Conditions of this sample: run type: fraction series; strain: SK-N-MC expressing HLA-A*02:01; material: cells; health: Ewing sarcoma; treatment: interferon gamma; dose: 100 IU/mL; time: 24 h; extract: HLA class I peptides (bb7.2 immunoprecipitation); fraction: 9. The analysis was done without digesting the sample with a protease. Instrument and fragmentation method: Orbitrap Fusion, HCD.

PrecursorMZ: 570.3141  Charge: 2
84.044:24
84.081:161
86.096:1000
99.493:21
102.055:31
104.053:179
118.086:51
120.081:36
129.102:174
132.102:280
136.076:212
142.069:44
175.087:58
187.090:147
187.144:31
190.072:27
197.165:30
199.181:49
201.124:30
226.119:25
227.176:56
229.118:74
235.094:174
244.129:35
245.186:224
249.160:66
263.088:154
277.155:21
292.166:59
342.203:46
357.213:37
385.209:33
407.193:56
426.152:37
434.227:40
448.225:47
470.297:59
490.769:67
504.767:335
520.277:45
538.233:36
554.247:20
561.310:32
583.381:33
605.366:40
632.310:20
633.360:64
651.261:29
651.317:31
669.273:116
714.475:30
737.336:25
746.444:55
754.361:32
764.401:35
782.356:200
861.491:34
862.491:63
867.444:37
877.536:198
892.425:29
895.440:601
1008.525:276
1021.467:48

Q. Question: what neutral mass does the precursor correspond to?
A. Computed: 1138.614 Da. Method: (m/z − 1.00728) × 2.

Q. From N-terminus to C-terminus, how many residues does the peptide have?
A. 9 amino acid residues.

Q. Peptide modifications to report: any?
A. No reportable modification.

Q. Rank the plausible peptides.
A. MMYKDILLL
Reliability: high

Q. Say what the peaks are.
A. 86.10 immonium L/I | 895.44 b7 | 504.77 b8++ | 132.10 y1 | 1008.53 b8 | 245.19 y2 | 136.08 immonium Y | 782.36 b6 | 877.54 y7 | 104.05 immonium M | 235.09 a2 | 84.08 immonium K-NH3 | 263.09 b2 | 669.27 b5 | 229.12 internal-DI | 470.30 internal-KDIL | 292.17 internal-YK | 407.19 internal-YKD | 227.18 y2-H2O | 448.23 b7++ | 342.20 internal-DIL | 520.28 internal-YKDI | 867.44 a7 | 357.21 internal-KDI | 426.15 b3 | 538.23 internal-MYKD | 244.13 internal-KD | 561.31 prec-H2O++ | 754.36 a6 | 714.48 y6 | 201.12 internal-DI-CO | 651.26 b5-H2O | 554.25 b4